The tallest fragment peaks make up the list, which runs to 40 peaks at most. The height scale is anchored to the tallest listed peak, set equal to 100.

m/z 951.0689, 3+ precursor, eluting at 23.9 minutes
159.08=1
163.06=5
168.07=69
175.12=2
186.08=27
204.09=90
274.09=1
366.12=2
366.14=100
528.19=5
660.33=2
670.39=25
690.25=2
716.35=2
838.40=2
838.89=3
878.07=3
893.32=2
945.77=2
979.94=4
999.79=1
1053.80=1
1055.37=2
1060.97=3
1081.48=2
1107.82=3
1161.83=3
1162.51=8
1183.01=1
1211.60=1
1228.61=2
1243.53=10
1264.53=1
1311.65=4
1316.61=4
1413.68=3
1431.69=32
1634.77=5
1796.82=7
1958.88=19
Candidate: EN[Glycan:HexNAc4Hex5]ISDPTSPLR
Confidence: 90%
Alternative assignments: -
Modified residues: an N-glycan of composition HexNAc4Hex5 on N2
Chemical formula: C113H187N19O65
Calculated monoisotopic mass: 2850.1911 Da
Error: -2.2 ppm
Bonds covered: 2 of 10
Residues the ladder does not order: E1-D5, P6-L10
Peak annotations:
| m/z | ion |
|---|---|
| 168.07 | oxonium HexNAc-2H2O |
| 175.12 | y(1) |
| 186.08 | oxonium HexNAc-H2O |
| 204.09 | oxonium HexNAc |
| 366.14 | oxonium HexHexNAc |
| 528.19 | oxonium Hex2HexNAc |
| 670.39 | y(6) |
| 716.35 | Y1++ |
| 979.94 | Y4++ |
| 1060.97 | Y5++ |
| 1228.61 | Y0 |
| 1431.69 | Y1 |
| 1634.77 | Y2 |
| 1796.82 | Y3 |
| 1958.88 | Y4 |

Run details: Enzymatic digestion was performed using trypsin. Fragmented by HCD.